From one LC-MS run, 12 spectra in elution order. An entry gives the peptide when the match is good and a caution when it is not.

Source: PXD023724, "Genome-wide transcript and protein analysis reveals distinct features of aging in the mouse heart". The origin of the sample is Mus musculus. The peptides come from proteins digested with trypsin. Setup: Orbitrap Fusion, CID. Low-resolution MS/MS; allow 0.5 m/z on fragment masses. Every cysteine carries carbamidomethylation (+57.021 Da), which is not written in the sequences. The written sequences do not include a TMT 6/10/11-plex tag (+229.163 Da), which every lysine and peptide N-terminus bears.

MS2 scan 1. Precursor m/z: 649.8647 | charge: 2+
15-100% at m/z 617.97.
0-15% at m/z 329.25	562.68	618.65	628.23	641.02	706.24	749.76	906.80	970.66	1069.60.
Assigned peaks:
m/z 970.66: y6
m/z 329.25: b1
m/z 641.02: prec-H2O++
Possible identities:
1) VSMM[Oxidation]QTK	30%
2) VSM[Oxidation]MQTK	30%

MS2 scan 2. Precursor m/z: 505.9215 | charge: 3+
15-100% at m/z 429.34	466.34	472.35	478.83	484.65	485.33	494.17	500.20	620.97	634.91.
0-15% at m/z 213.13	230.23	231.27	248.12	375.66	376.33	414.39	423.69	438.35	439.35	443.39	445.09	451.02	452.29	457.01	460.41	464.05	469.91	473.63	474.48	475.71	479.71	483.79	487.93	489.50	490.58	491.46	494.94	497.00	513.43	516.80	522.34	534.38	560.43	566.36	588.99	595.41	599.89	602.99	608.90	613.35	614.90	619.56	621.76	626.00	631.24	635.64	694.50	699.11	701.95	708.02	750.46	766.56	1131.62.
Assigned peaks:
m/z 248.12: y2
m/z 484.65: y4
m/z 613.35: y5
m/z 750.46: y6
m/z 375.66: y6++
m/z 472.35: b2
m/z 766.56: b4
m/z 452.29: b5++
m/z 516.80: b6++
m/z 1131.62: b7
m/z 566.36: b7++
m/z 634.91: b8++
m/z 699.11: b9++
m/z 466.34: b9+++
m/z 500.20: prec-H2O+++
Possible identities:
1) ELM[Oxidation]FHEVHQT	99%
Modified residues: oxidation on M3 | Calculated monoisotopic mass: 1514.7391 Da | Bonds covered: 7 of 9

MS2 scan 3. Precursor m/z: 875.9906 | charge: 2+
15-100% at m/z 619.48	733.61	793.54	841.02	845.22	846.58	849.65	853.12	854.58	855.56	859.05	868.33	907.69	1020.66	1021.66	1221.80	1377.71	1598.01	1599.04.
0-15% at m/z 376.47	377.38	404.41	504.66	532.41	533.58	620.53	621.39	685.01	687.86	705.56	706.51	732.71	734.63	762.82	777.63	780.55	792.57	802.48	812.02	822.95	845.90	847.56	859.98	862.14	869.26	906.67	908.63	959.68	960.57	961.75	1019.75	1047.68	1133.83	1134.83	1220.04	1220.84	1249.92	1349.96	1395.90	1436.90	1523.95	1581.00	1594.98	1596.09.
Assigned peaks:
m/z 705.56: y4
m/z 792.57: y5
m/z 906.67: y6
m/z 1019.75: y7
m/z 404.41: b2
m/z 532.41: b3
m/z 619.48: b4
m/z 959.68: b7
m/z 1133.83: b9
Possible identities:
1) SSQSLLNSSNQK	90%
Modified residues: only the fixed ones | Calculated monoisotopic mass: 1749.9627 Da | Bonds covered: 8 of 11

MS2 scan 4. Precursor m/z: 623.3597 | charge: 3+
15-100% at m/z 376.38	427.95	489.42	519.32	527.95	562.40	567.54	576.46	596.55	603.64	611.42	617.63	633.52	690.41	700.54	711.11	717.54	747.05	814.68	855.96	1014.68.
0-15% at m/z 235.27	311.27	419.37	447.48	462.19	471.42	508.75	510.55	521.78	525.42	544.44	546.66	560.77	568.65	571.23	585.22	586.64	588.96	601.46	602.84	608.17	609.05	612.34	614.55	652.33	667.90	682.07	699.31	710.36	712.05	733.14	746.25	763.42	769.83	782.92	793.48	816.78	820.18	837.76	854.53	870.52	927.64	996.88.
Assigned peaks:
m/z 376.38: y1
m/z 489.42: y2
m/z 603.64: y3
m/z 717.54: y4
m/z 854.53: y5
m/z 427.95: y5++
m/z 527.95: y7++
m/z 699.31: y10++
m/z 763.42: y11++
m/z 814.68: b5
m/z 927.64: b6
m/z 1014.68: b7
m/z 690.41: b10++
m/z 747.05: b11++
m/z 700.54: y4-NH3
m/z 567.54: b8-H2O++
m/z 576.46: b8++ or y8-H2O++
m/z 617.63: prec-H2O+++
Possible identities:
1) LENLDLSHNNLK	99%
Modified residues: only the fixed ones | Calculated monoisotopic mass: 1867.0569 Da | Bonds covered: 9 of 11

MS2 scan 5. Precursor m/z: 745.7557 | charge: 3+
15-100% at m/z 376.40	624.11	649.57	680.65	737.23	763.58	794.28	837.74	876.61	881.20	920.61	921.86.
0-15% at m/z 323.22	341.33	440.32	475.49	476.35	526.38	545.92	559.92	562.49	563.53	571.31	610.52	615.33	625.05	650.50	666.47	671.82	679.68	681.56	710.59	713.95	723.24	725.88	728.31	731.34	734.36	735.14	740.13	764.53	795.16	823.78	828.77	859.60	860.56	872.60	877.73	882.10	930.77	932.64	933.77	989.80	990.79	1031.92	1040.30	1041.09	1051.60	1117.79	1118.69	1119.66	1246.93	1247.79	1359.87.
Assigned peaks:
m/z 376.40: y1
m/z 475.49: y2
m/z 562.49: y3
m/z 649.57: y4
m/z 763.58: y5
m/z 876.61: y6
m/z 989.80: y7
m/z 1117.79: y8
m/z 932.64: b7
m/z 1118.69: b8
m/z 624.11: b9++
m/z 1359.87: b10
m/z 680.65: b10++
m/z 737.23: b11++
m/z 794.28: b12++
m/z 837.74: b13++
m/z 881.20: b14++
m/z 930.77: b15++
m/z 859.60: y6-NH3
m/z 921.86: b15-H2O++
m/z 476.35: y2 M+1
m/z 563.53: y3 M+1
m/z 650.50: y4 M+1
m/z 764.53: y5 M+1
m/z 877.73: y6 M+1
m/z 990.79: y7 M+1
Possible identities:
1) RESGTTAWQLINSSVK	99%
Modified residues: only the fixed ones | Calculated monoisotopic mass: 2234.2425 Da | Bonds covered: 9 of 15

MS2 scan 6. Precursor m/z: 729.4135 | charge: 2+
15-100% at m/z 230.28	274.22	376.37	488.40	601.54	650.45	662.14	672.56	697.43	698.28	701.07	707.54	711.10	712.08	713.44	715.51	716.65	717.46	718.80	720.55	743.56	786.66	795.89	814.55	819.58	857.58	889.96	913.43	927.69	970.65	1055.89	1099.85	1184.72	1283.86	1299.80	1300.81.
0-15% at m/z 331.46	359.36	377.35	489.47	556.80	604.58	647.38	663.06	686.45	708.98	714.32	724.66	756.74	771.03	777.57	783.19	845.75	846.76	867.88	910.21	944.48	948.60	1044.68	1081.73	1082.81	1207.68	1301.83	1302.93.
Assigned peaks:
m/z 274.22: y2
m/z 715.51: y6
m/z 786.66: y7
m/z 857.58: y8
m/z 970.65: y9
m/z 1099.85: y10
m/z 359.36: b1
m/z 488.40: b2
m/z 601.54: b3
m/z 672.56: b4
m/z 743.56: b5
m/z 814.55: b6
m/z 927.69: b7
m/z 1184.72: b9
m/z 1283.86: b10
m/z 1081.73: y10-H2O
m/z 331.46: a1
m/z 720.55: prec-H2O++
m/z 489.47: b2 M+1
m/z 716.65: y6 M+1
Possible identities:
1) EELAAALQEVR	99%
Modified residues: only the fixed ones | Calculated monoisotopic mass: 1456.8088 Da | Bonds covered: 9 of 10

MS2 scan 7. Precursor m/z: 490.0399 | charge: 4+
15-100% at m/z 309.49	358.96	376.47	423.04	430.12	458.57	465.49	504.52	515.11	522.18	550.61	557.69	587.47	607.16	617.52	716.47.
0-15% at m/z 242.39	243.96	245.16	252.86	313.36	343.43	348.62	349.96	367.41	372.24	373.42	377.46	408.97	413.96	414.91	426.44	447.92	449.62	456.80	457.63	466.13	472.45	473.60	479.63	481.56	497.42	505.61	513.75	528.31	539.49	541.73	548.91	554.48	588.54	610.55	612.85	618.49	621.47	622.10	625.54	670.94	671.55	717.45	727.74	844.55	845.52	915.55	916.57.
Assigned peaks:
m/z 376.47: y1
m/z 504.52: y2
m/z 617.52: y3
m/z 309.49: y3++
m/z 430.12: y5++
m/z 465.49: y6++
m/z 522.18: y7++
m/z 557.69: y8++
m/z 621.47: y9++
m/z 343.43: b1
m/z 472.45: b2
m/z 587.47: b3
m/z 716.47: b4
m/z 358.96: b4++
m/z 844.55: b5
m/z 423.04: b5++
m/z 915.55: b6
m/z 458.57: b6++
m/z 515.11: b7++
m/z 550.61: b8++
m/z 607.16: b9++
m/z 727.74: b11++
m/z 377.46: y1 M+1
m/z 473.60: b2 M+1
m/z 505.61: y2 M+1
m/z 588.54: b3 M+1
m/z 618.49: y3 M+1
m/z 717.45: b4 M+1
m/z 845.52: b5 M+1
m/z 916.57: b6 M+1
Possible identities:
1) IEDEQALALQLQK	99%
Modified residues: only the fixed ones | Calculated monoisotopic mass: 1956.1297 Da | Bonds covered: 12 of 12

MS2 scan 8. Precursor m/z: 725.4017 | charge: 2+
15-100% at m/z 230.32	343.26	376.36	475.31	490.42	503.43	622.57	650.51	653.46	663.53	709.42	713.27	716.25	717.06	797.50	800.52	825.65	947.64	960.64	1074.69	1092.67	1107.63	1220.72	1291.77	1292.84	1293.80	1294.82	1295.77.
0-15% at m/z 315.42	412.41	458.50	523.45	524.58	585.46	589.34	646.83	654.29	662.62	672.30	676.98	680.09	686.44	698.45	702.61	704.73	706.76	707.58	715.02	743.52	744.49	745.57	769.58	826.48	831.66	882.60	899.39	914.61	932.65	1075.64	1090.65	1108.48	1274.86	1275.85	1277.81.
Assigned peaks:
m/z 376.36: y1
m/z 490.42: y2
m/z 653.46: y3
m/z 800.52: y4
m/z 947.64: y5
m/z 1107.63: y6
m/z 343.26: b1
m/z 503.43: b2
m/z 650.51: b3
m/z 797.50: b4
m/z 960.64: b5
m/z 1074.69: b6
m/z 1090.65: y6-NH3
m/z 315.42: a1
m/z 475.31: a2
m/z 622.57: a3
m/z 769.58: a4
m/z 716.25: prec-H2O++
m/z 654.29: y3 M+1
m/z 1075.64: b6 M+1
m/z 1108.48: y6 M+1
Possible identities:
1) LCFFYNK	99%
Modified residues: only the fixed ones | Calculated monoisotopic mass: 1448.7892 Da | Bonds covered: 6 of 6

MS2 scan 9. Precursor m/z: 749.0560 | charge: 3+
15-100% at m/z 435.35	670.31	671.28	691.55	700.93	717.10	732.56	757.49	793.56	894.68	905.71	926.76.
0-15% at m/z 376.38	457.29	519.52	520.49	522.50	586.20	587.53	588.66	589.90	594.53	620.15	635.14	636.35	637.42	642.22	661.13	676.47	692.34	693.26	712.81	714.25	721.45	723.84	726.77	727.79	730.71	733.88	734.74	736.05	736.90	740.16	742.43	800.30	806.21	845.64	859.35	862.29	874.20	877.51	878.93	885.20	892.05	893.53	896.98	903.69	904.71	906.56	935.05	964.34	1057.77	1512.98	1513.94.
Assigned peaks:
m/z 435.35: y3
m/z 522.50: y4
m/z 732.56: y6
m/z 845.64: y7
m/z 637.42: b3
m/z 793.56: b5
m/z 894.68: b6
m/z 1057.77: b7
m/z 700.93: b11++
m/z 1513.94: b12
m/z 757.49: b12++
m/z 806.21: b13++
m/z 635.14: b10-H2O++
m/z 586.20: y11-H2O++ or b9++
Possible identities:
1) YMIGVTYGGDNIPLSPYR	99%
Modified residues: only the fixed ones | Calculated monoisotopic mass: 2244.1452 Da | Bonds covered: 9 of 17

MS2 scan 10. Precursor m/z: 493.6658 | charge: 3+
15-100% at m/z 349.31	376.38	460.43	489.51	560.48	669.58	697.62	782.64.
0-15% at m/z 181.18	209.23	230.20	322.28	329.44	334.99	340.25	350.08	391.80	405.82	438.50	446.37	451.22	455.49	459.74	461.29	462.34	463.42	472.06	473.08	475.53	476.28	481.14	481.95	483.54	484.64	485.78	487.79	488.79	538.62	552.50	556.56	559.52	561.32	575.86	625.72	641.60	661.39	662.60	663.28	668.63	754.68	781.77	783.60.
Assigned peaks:
m/z 376.38: y1
m/z 489.51: y2
m/z 560.48: y3
m/z 697.62: y4
m/z 349.31: y4++
m/z 405.82: y5++
m/z 462.34: y6++
m/z 556.56: b4
m/z 669.58: b5
m/z 782.64: b6
m/z 391.80: b6++
m/z 460.43: b7++
m/z 552.50: b9++
m/z 487.79: prec-H2O+++
m/z 561.32: y3 M+1
m/z 783.60: b6 M+1
Possible identities:
1) VVGALLHALK	99%
Modified residues: only the fixed ones | Calculated monoisotopic mass: 1477.9750 Da | Bonds covered: 6 of 9

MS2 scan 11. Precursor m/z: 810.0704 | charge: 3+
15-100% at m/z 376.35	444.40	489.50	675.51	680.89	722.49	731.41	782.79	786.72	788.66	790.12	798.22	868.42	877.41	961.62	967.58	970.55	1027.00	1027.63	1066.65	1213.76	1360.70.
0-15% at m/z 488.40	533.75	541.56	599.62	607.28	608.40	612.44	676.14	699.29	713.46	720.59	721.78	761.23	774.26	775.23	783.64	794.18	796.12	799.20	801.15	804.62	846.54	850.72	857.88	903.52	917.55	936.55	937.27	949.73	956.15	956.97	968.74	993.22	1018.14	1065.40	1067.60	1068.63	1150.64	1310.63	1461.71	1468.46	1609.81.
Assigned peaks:
m/z 376.35: y1
m/z 489.50: y2
m/z 675.51: y3
m/z 804.62: y4
m/z 967.58: y5
m/z 1068.63: y6
m/z 993.22: y14++
m/z 444.40: b2
m/z 612.44: b4
m/z 903.52: b7
m/z 1066.65: b8
m/z 533.75: b8++
m/z 1213.76: b9
m/z 607.28: b9++
m/z 1360.70: b10
m/z 680.89: b10++
m/z 1461.71: b11
m/z 731.41: b11++
m/z 877.41: b13++
m/z 970.55: b14++
m/z 1027.00: b15++
m/z 722.49: b11-H2O++
m/z 868.42: b13-H2O++
m/z 961.62: b14-H2O++
m/z 1018.14: b15-H2O++
m/z 968.74: y5 M+1
m/z 1067.60: b8 M+1
Possible identities:
1) DVPASGM[Oxidation]YFM[Oxidation]TYEWLK	99%
Modified residues: oxidation on M7 and oxidation on M10 | Calculated monoisotopic mass: 2427.1896 Da | Bonds covered: 11 of 15

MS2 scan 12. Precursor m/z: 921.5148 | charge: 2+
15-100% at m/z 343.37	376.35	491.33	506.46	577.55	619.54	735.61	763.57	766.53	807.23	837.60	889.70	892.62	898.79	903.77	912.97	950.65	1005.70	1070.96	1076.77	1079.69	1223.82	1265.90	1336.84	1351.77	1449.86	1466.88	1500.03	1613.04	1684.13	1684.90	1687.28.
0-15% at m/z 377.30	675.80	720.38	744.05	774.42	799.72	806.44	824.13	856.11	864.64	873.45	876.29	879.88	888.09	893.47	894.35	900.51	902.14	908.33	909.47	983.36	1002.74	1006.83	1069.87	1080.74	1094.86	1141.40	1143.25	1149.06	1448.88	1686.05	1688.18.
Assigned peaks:
m/z 376.35: y1
m/z 491.33: y2
m/z 619.54: y3
m/z 766.53: y4
m/z 837.60: y5
m/z 950.65: y6
m/z 1079.69: y7
m/z 1265.90: y8
m/z 1336.84: y9
m/z 1500.03: y10
m/z 343.37: b1
m/z 506.46: b2
m/z 577.55: b3
m/z 763.57: b4
m/z 892.62: b5
m/z 1005.70: b6
m/z 1076.77: b7
m/z 1223.82: b8
m/z 1351.77: b9
m/z 1466.88: b10
m/z 1448.88: b10-H2O
m/z 1449.86: b10-NH3
m/z 735.61: a4
m/z 864.64: a5
m/z 912.97: prec-H2O++
m/z 377.30: y1 M+1
m/z 893.47: b5 M+1
m/z 1006.83: b6 M+1
m/z 1080.74: y7 M+1
Possible identities:
1) LYAWELAFQDK	99%
Modified residues: only the fixed ones | Calculated monoisotopic mass: 1841.0129 Da | Bonds covered: 10 of 10